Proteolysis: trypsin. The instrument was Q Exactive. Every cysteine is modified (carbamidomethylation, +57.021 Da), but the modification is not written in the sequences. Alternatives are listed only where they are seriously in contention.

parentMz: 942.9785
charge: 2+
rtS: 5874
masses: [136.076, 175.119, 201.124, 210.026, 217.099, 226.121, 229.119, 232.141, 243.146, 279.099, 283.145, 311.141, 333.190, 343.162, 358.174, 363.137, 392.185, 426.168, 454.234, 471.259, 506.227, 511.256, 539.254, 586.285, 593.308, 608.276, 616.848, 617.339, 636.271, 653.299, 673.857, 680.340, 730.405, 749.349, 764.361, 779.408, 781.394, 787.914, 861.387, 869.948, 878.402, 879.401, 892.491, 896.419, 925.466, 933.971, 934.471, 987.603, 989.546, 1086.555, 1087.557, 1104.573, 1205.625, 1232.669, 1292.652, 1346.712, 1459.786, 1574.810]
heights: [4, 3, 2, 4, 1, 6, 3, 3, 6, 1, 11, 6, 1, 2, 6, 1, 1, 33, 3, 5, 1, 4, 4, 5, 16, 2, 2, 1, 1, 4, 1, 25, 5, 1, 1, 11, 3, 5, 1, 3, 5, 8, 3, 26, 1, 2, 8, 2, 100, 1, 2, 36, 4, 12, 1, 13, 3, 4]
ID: FYDLNKDPIVSPYTGR
Assignment confidence: almost certain, 99%
Other contenders: none in contention
PTMs: none; Calculated mass: 1883.9418 Da; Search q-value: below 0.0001; Precursor neutral mass: 1883.942 Da; Order taken from the database: F1-Y2, P12-Y13
Fragment assignments: Y immonium (136.076) | y_1 (175.119) | internal DL-CO (201.124) | internal DL (229.119) | y_2 (232.141) | internal NK (243.146) | internal YD (279.099) | a_2 (283.145) | b_2 (311.141) | y_3 (333.190) | internal DLN (343.162) | internal NKD (358.174) | internal YDL (392.185) | b_3 (426.168) | internal DLNK (471.259) | internal YDLN (506.227) | a_4 (511.256) | b_4 (539.254) | y_5 (593.308) | b_5-NH3 (636.271) | b_5 (653.299) | y_12++ (673.857) | y_6 (680.340) | y_13++ (730.405) | b_6-NH3 (764.361) | y_7 (779.408) | b_6 (781.394) | y_14++ (787.914) | b_7-H2O (878.402) | b_7-NH3 (879.401) | y_8 (892.491) | b_7 (896.419) | prec-H2O++ (933.971) | prec-NH3++ (934.471) | y_9 (989.546) | y_10-H2O (1086.555) | y_10-NH3 (1087.557) | y_10 (1104.573) | b_10 (1205.625) | y_11 (1232.669) | b_11 (1292.652) | y_12 (1346.712) | y_13 (1459.786) | y_14 (1574.810)